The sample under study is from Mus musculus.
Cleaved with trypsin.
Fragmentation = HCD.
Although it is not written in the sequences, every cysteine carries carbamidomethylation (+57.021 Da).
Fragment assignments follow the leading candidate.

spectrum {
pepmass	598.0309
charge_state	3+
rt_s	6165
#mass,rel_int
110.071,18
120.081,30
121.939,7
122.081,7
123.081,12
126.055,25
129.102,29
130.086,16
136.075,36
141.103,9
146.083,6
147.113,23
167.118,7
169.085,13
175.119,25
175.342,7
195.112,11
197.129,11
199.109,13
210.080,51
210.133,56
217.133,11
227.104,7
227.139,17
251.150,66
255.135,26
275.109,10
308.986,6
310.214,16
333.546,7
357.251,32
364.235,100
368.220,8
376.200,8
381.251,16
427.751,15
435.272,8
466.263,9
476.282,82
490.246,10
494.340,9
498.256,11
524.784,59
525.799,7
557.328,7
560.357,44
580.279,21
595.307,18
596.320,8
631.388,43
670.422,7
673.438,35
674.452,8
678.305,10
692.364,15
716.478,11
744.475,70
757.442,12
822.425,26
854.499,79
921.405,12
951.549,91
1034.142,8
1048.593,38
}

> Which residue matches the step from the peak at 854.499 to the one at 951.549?
With a residue mass of 97.053, proline (P) matches the gap of 97.050.

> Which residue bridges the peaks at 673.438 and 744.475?
A difference of 71.037 is observed; it matches alanine (A), residue mass 71.037.

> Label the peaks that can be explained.
364.235  b3
951.549  y9
476.282  y9^2
854.499  y8
744.475  b7
251.150  b2
560.357  b5
1048.593  y10
673.438  b6
357.251  y3
129.102  y1-H2O
147.113  y1
595.307  internal PPSLAE
110.071  Imm-H
310.214  internal IPV
130.086  y1-NH3
381.251  internal PVIA
427.751  y8^2
199.109  internal EP-CO
757.442  y7
716.478  a7
195.112  internal PP
197.129  internal PV
498.256  internal PSLAE
466.263  internal PPSLA
557.328  y5
670.422  y6
227.104  internal EP
167.118  internal PP-CO

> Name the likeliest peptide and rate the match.
- LHIPVIAPPPSLAEPLK - 99%